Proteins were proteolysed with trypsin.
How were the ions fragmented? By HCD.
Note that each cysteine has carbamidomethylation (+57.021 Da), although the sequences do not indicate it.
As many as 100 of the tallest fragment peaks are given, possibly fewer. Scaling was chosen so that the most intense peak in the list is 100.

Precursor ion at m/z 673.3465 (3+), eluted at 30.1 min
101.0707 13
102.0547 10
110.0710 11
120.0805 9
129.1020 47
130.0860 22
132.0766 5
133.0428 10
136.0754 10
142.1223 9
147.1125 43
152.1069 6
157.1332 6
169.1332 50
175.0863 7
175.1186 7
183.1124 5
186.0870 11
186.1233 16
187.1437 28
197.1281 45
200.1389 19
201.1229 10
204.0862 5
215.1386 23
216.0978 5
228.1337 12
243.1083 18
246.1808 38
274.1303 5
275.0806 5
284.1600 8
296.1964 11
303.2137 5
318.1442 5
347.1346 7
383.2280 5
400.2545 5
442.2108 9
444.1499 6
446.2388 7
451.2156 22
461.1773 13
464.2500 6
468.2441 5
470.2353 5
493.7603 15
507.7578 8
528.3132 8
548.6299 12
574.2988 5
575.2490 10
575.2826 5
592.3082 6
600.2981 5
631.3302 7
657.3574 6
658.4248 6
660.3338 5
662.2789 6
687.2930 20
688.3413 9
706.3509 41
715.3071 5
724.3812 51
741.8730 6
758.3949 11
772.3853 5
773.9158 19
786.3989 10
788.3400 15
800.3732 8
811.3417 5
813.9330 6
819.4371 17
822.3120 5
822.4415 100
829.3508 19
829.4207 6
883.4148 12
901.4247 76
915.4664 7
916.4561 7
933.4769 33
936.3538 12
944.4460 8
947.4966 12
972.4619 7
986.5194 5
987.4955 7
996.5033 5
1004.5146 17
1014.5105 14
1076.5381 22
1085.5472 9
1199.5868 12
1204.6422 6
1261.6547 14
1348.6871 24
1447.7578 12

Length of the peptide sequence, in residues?
The peptide has 17 residues.

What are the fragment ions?
ion	m/z
y1	147.1125
y2	246.1808
y3	464.2500
y4	592.3082
y5	706.3509
y6	819.4371
y7	933.4769
y8	1004.5146
b2	215.1386
b4	400.2545
b5	528.3132
b6	657.3574
b7	786.3989
b8	901.4247
b8^2	451.2156
b9	1014.5105
b9^2	507.7578
b10	1085.5472
b11	1199.5868
b11^2	600.2981
y1-18	129.1020
y1-17	130.0860
y3-18	446.2388
y4-18	574.2988
y4-17	575.2826
y7-17	916.4561
y8-17	987.4955
b2-18	197.1281
b4-17	383.2280
b8-18	883.4148
b8-18^2	442.2108
b9-18	996.5033
a2	187.1437
a9	986.5194
NQW[+31.9898] internal	461.1773
NINQ internal	470.2353
immonium Q	101.0707
immonium E	102.0547

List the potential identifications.
LTGKQEEDLANINQW[+31.9898]VK (highly likely)